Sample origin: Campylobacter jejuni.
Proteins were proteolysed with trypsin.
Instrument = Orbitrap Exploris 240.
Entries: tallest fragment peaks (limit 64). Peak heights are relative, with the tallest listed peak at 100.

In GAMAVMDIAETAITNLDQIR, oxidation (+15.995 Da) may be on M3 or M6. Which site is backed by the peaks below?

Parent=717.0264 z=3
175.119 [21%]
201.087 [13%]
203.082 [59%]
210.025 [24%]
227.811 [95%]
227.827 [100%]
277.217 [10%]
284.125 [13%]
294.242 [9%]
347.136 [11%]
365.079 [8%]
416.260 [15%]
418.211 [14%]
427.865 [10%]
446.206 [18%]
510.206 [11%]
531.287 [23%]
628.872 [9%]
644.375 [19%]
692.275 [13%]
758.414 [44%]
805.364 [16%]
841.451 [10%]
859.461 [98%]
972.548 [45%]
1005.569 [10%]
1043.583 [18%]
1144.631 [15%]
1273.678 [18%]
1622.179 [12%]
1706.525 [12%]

Agreement with b4 at 347.136 and b5 at 446.206 is found for M3 but not for M6. Answer: M3 (GAM[Oxidation]AVMDIAETAITNLDQIR).

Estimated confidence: near certain
Marked peaks: 175.119 [y1] | 201.087 [int(AE)] | 347.136 [b4] | 416.260 [y3] | 418.211 [a5] | 446.206 [b5] | 531.287 [y4] | 644.375 [y5] | 692.275 [b7] | 758.414 [y6] | 805.364 [b8] | 841.451 [y7-H2O] | 859.461 [y7] | 972.548 [y8] | 1043.583 [y9] | 1144.631 [y10] | 1273.678 [y11]